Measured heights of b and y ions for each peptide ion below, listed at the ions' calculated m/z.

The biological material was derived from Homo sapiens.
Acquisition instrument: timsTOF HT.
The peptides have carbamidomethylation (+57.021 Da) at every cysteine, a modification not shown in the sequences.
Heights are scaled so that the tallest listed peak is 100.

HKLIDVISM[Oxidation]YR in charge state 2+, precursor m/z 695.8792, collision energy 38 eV
  266.161, 44 <b2>
  338.182, 65 <y2>
  379.245, 80 <b3>
  485.218, 49 <y3>
  492.329, 85 <b4>
  572.250, 38 <y4>
  607.356, 41 <b5>
  685.334, 67 <y5>
  784.402, 100 <y6>
  899.429, 43 <y7>
  1012.513, 48 <y8>
  1125.597, 44 <y9>

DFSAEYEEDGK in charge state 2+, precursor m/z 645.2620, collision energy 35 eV
  263.103, 18 <b2>
  319.161, 20 <y3>
  350.135, 25 <b3>
  421.172, 17 <b4>
  448.204, 30 <y4>
  550.214, 12 <b5>
  577.246, 14 <y5>
  713.278, 13 <b6>
  740.310, 35 <y6>
  869.352, 25 <y7>
  940.389, 40 <y8>
  1027.422, 100 <y9>
  1086.390, 21 <b9>

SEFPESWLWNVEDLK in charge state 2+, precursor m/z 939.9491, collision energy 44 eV
  217.082, 61 <b2>
  260.197, 43 <y2>
  364.150, 89 <b3>
  375.224, 24 <y3>
  461.203, 23 <b4>
  504.266, 52 <y4>
  590.246, 26 <b5>
  603.335, 36 <y5>
  677.278, 49 <b6>
  717.378, 33 <y6>
  863.357, 58 <b7>
  903.457, 68 <y7>
  976.441, 82 <b8>
  1016.541, 100 <y8>
  1162.520, 30 <b9>
  1202.620, 18 <y9>
  1276.563, 23 <b10>
  1289.652, 23 <y10>
  1375.632, 16 <b11>
  1418.695, 30 <y11>
  1515.748, 18 <y12>
  1662.816, 20 <y13>

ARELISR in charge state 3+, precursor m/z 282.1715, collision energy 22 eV
  228.146, 74 <b2>
  262.151, 81 <y2>
  357.188, 94 <b3>
  375.235, 100 <y3>
  470.272, 62 <b4>
  488.319, 43 <y4>

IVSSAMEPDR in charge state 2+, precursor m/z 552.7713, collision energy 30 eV
  300.192, 77 <b3>
  387.199, 71 <y3>
  516.241, 38 <y4>
  647.282, 83 <y5>
  718.319, 41 <y6>
  718.344, 60 <b7>
  805.351, 41 <y7>
  892.383, 100 <y8>
  991.451, 27 <y9>

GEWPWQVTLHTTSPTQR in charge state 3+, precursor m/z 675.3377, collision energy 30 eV
  373.151, 37 <b3>
  520.778, 62 <y9++>
  571.302, 44 <y10++>
  620.836, 39 <y11++>
  656.283, 48 <b5>
  684.865, 34 <y12++>
  689.358, 37 <y6>
  777.905, 79 <y13++>
  784.341, 52 <b6>
  790.405, 35 <y7>
  826.431, 100 <y14++>
  919.471, 42 <y15++>
  927.464, 23 <y8>
  983.992, 31 <y16++>